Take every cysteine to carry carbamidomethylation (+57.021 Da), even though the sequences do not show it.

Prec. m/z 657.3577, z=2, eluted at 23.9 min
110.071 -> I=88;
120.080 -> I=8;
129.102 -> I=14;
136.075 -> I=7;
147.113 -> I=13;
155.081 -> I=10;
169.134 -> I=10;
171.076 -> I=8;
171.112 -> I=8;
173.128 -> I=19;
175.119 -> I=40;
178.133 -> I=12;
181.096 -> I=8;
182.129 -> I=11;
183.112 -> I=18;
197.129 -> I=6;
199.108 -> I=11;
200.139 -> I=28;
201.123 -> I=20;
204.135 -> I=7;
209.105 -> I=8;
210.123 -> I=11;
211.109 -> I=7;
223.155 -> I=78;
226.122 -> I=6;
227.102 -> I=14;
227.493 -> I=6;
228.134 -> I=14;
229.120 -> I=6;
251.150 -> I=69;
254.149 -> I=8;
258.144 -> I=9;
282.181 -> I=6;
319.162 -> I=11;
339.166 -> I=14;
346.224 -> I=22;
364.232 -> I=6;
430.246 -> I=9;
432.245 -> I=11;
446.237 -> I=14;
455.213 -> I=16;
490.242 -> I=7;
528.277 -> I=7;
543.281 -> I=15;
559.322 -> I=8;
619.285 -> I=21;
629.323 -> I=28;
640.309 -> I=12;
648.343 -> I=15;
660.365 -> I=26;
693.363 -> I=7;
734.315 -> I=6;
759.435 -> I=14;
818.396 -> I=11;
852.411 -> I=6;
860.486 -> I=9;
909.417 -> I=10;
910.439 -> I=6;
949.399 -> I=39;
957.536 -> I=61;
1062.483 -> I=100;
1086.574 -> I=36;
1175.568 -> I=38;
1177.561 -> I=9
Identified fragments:
* 175.119 = y1+
* 446.237 = y4+
* 559.322 = y5+
* 660.365 = y6+
* 759.435 = y7+
* 860.486 = y8+
* 957.536 = y9+
* 1086.574 = y10+
* 228.134 = b2+
* 210.123 = b2-H2O+
* 211.109 = b2-NH3+
* 339.166 = b3-H2O+
* 200.139 = a2+
* 648.343 = precursor-H2O++
Proposed peptides:
- QVEPTVTISPSR (99%)
Bond coverage: 8 of 11
Neutral mass: 1312.701 Da
Likely also present: HLLSQDEWER [z=2] - b2+ 251.150, b3+ 364.232, y3+ 490.242, y4+ 619.285, y5+ 734.315, y7+ 949.399, y8+ 1062.483, y9+ 1175.568

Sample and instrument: Source organism: Bos taurus. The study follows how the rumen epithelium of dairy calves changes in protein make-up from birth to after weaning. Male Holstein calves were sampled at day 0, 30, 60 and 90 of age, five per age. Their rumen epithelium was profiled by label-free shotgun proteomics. Sample conditions: strain: Holstein; material: rumen epithelium. The enzyme used for digestion was trypsin. Acquisition details: instrument Q Exactive HF, fragmentation HCD.